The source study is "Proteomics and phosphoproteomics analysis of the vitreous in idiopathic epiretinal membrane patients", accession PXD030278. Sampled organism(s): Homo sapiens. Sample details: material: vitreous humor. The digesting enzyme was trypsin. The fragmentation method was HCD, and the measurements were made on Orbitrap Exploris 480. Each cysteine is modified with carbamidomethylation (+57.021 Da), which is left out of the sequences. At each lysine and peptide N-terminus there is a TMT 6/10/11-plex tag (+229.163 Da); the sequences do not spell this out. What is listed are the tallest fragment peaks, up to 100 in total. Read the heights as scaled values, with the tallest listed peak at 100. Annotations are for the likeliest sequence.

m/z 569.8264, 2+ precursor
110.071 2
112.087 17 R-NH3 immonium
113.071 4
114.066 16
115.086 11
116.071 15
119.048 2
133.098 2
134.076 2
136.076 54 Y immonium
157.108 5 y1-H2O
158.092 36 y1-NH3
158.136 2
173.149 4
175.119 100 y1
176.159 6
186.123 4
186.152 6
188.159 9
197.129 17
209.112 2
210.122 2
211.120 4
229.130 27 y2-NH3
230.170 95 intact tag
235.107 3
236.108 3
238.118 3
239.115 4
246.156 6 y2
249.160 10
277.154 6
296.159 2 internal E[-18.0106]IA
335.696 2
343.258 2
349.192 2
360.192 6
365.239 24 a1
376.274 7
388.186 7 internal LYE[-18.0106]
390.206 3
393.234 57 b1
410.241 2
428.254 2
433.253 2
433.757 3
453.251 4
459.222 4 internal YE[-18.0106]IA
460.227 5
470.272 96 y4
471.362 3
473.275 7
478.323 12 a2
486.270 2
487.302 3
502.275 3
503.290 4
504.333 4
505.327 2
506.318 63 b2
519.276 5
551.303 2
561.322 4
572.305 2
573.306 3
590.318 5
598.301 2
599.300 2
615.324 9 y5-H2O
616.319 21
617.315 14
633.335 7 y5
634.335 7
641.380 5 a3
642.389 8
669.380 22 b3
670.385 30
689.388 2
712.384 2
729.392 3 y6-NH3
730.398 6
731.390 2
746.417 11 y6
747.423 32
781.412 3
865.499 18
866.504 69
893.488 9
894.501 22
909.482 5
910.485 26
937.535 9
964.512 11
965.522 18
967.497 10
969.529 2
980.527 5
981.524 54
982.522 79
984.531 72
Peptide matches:
1) YLYE[-18.0106]IAR 90%
PTMs: dehydration on E4
Bond coverage: 5 of 6
Residues whose order the peaks leave open: E4-I5